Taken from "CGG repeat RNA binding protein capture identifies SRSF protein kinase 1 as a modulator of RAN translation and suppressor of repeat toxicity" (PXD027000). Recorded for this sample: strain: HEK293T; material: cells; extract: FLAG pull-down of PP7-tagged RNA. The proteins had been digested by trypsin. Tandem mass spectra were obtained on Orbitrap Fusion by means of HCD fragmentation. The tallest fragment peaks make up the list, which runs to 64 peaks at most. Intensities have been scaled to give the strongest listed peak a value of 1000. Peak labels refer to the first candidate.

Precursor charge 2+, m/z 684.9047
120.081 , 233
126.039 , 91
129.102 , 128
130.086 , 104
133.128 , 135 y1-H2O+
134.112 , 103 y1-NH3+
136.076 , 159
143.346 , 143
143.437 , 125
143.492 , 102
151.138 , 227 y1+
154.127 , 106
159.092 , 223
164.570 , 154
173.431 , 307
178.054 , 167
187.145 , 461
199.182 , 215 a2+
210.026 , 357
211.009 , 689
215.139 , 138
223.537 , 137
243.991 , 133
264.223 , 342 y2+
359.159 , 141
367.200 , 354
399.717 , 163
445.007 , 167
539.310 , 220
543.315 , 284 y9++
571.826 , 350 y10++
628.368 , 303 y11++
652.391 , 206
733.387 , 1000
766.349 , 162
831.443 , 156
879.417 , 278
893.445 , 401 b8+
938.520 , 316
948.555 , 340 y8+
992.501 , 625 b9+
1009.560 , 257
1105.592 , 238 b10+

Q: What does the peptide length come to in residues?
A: A total of 12 residues.

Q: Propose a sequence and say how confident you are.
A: LLGHEVEDVIIK(+4) [0.99]

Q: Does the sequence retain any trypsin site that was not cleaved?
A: Missed sites: 0.

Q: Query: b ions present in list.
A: b8, b9 and b10.